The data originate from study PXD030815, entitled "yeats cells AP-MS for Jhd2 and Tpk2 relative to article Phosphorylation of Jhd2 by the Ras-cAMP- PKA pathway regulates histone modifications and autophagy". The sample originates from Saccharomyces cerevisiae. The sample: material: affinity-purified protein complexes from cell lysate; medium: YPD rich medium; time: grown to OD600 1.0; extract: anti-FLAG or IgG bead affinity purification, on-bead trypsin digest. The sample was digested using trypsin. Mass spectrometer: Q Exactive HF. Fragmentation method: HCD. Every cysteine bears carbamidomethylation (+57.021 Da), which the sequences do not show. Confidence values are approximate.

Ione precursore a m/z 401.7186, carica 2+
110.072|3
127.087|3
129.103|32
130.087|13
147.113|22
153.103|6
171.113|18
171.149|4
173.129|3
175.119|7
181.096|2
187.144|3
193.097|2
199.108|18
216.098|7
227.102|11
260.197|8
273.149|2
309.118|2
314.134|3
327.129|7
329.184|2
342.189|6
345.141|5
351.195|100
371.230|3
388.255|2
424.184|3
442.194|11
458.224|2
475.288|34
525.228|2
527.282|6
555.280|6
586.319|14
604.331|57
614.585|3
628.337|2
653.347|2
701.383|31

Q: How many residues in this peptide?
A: The peptide is 7 residues long.

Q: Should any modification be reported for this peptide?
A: The answer is no.

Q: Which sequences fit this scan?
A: TPESQLK
Conf.: 99%

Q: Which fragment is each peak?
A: 129.103 y1-H2O, 130.087 y1-NH3, 147.113 y1, 171.113 a2, 181.096 b2-H2O, 199.108 b2, 216.098 int. SQ, 227.102 int. PE, 260.197 y2, 314.134 int. PES, 327.129 int. ESQ-H2O, 329.184 int. SQL, 342.189 y6-H2O++, 345.141 int. ESQ, 351.195 y6++, 371.230 y3-NH3, 388.255 y3, 442.194 int. PESQ, 458.224 int. ESQL, 475.288 y4, 525.228 b5-H2O, 555.280 int. PESQL, 586.319 y5-H2O, 604.331 y5, 701.383 y6

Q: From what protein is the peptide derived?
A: Large ribosomal subunit protein uL30A (RPL7A, P05737), residues 8 to 14 (not unique: other genes encoding it, 1).